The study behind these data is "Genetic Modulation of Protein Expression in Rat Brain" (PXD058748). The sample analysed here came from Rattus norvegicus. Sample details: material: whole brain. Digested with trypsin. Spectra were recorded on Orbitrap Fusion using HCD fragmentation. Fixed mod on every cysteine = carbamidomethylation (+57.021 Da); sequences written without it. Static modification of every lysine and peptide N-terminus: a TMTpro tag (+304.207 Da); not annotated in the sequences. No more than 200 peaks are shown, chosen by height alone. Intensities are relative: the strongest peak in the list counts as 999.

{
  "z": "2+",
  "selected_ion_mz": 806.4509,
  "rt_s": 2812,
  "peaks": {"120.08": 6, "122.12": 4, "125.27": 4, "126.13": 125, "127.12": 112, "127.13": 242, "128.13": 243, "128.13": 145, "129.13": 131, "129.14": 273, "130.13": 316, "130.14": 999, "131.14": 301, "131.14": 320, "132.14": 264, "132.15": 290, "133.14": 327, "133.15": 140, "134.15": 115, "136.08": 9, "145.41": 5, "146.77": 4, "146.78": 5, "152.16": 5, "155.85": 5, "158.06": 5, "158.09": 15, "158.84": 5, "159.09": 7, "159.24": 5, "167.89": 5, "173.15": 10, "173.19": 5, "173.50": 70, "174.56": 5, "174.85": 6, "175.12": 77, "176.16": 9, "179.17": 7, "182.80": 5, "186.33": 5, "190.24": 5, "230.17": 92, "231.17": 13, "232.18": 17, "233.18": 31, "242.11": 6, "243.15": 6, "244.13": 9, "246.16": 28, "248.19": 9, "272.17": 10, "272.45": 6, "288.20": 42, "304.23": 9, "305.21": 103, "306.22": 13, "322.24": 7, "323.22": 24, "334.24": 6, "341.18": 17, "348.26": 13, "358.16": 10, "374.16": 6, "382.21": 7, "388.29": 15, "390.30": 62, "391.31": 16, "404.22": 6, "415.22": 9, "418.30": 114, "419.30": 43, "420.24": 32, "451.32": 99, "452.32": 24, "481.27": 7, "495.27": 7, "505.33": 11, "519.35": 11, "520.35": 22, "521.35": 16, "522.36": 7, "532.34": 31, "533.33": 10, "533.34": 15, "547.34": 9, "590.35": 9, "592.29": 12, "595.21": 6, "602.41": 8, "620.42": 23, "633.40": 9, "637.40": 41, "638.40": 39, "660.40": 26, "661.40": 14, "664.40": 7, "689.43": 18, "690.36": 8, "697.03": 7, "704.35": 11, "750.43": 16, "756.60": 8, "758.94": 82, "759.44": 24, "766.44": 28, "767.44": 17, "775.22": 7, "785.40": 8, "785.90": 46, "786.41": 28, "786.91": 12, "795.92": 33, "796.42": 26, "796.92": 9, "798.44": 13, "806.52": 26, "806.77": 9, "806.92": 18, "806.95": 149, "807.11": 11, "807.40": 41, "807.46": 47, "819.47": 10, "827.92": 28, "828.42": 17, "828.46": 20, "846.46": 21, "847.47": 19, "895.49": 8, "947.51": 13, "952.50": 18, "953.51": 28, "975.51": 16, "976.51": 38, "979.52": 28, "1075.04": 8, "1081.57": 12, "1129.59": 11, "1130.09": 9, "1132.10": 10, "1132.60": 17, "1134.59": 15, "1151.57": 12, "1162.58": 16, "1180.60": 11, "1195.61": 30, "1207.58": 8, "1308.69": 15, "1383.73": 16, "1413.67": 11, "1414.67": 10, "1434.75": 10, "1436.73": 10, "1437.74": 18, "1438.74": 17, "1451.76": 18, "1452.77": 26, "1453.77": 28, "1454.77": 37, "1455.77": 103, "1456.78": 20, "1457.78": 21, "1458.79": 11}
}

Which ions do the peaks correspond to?
451.32 (y1 +K); 637.40 (y2 +W); 766.44 (y3 +E); 895.49 (y4 +E); 952.50 (y5 +G); 418.30 (b1 +L); 532.34 (b2 +N); 660.40 (b3 +Q); 846.46 (b5 +GE); 975.51 (b6 +E); 828.46 (b5-18); 390.30 (a1); 947.51 (a6); 159.09 (Imm-W); 305.21 (intact tag); 126.13 (reporter ion); 127.12 (reporter ion); 127.13 (reporter ion); 128.13 (reporter ion); 128.13 (reporter ion); 129.13 (reporter ion); 129.14 (reporter ion); 130.13 (reporter ion); 130.14 (reporter ion); 131.14 (reporter ion); 131.14 (reporter ion); 132.14 (reporter ion); 132.15 (reporter ion); 133.14 (reporter ion); 133.15 (reporter ion); 134.15 (reporter ion); 306.22 (intact tag isotope); 391.31 (a1 isotope); 419.30 (b1 isotope); 452.32 (y1 isotope); 533.34 (b2 isotope); 661.40 (b3 isotope); 767.44 (y3 isotope); 847.47 (b5 isotope)

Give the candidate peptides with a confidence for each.
LNQGEEWK (prob. 99%)

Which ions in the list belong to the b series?
b1, b2, b3, b5 and b6.